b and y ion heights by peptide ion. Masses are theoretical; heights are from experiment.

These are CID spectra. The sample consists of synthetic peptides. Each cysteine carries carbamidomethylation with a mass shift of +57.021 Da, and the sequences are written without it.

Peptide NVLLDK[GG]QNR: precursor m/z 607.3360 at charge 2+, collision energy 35
175.119 2 y1
214.119 18 b2
289.162 10 y2
327.203 52 b3
330.183 2 y4^2
387.696 7 y5^2
399.229 2 b6^2
417.220 16 y3
440.287 15 b4
444.238 9 y6^2
463.259 1 b7^2
500.780 100 y7^2
520.280 4 b8^2
550.315 53 y8^2
555.314 13 b5
659.358 24 y4
774.385 80 y5
797.452 8 b6
887.469 61 y6
925.510 7 b7
1000.553 48 y7
1039.553 6 b8

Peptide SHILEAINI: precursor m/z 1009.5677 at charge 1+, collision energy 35
338.182 6 b3
451.266 6 b4
580.309 15 b5
651.346 54 b6
672.393 3 y6
764.430 100 b7
785.477 2 y7
878.473 37 b8

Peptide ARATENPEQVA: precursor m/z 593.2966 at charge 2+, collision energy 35
189.123 2 y2
435.209 2 b8^2
499.239 17 b9^2
529.273 3 b5
543.277 9 y5
548.773 100 b10^2
643.316 11 b6
657.320 3 y6
869.411 3 b8
997.470 13 b9

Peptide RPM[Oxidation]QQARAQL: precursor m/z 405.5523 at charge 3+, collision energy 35
132.102 4 y1
254.161 37 b2
265.131 4 b4^2
329.160 17 b5^2
331.198 1 y3
343.701 2 y6^2
364.679 13 b6^2
442.730 4 b7^2
478.248 4 b8^2
481.248 40 y8^2
487.299 7 y4
529.255 3 b4
542.277 100 b9^2
558.336 11 y5
686.394 2 y6

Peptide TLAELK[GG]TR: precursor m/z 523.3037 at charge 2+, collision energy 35
175.119 5 y1
215.139 30 b2
276.167 17 y2
286.176 12 b3
316.198 4 y4^2
415.219 11 b4
416.238 56 y6^2
472.780 5 y7^2
518.305 22 y3
528.303 1 b5
631.389 34 y4
760.431 30 y5
770.441 11 b6
831.468 100 y6
871.488 5 b7

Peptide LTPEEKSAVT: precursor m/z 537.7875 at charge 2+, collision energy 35
215.139 4 b2
430.722 100 y8^2
478.258 9 b9^2
634.341 1 y6
860.436 14 y8
955.509 3 b9